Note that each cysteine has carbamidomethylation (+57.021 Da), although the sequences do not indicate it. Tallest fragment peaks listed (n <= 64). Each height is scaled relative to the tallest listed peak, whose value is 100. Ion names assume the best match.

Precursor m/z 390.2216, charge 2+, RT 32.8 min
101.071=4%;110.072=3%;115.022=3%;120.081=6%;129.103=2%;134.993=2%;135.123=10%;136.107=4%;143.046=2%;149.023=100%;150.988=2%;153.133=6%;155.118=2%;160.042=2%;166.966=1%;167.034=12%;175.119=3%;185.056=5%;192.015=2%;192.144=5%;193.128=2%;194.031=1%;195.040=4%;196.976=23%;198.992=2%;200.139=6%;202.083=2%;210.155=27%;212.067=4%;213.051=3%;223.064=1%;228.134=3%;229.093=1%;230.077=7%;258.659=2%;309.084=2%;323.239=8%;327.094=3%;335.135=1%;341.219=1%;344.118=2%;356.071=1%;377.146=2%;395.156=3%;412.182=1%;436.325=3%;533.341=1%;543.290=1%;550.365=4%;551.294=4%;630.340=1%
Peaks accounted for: 135.123 -> y1-H2O | 136.107 -> y1-NH3 | 153.133 -> y1 | 192.144 -> y2-H2O | 193.128 -> y2-NH3 | 202.083 -> a2 | 210.155 -> y2 | 212.067 -> b2-H2O | 213.051 -> b2-NH3 | 230.077 -> b2 | 323.239 -> y3 | 327.094 -> b3-NH3 | 341.219 -> int(NLL) | 344.118 -> b3 | 436.325 -> y4 | 533.341 -> y5-NH3 | 550.365 -> y5
Leading candidate: DNNLLGK[+6.0201]
Probability correct: 99%
Not ruled out: none in contention
PTMs: a heavy SILAC label on K7
Elemental formula: C26[13C]6H56N10O12
Monoisotopic mass: 778.4280 Da
Mass error: +0.8 ppm
Explained intensity: 31%
Backbone bonds with an ion: 5 of 6
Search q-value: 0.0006
Precursor neutral mass: 778.429 Da
Residues whose order the peaks leave open: D1-N2

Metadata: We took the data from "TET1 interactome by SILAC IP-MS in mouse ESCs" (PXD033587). In terms of species, the sample is from Mus musculus. The study asks whether TET1 has catalytic activity-independent functions at bivalent genes in mouse embryonic stem cells by mapping its protein interactome. FLAG-tagged TET1 immunoprecipitates were compared with empty-vector immunoprecipitates by SILAC, in two label-swapped biological replicates. Sample conditions: material: embryonic stem cells; silac mix: Tet1 FLAG IP (light) vs empty vector IP (heavy). Cleaved with trypsin. Setup: LTQ Orbitrap Velos, HCD.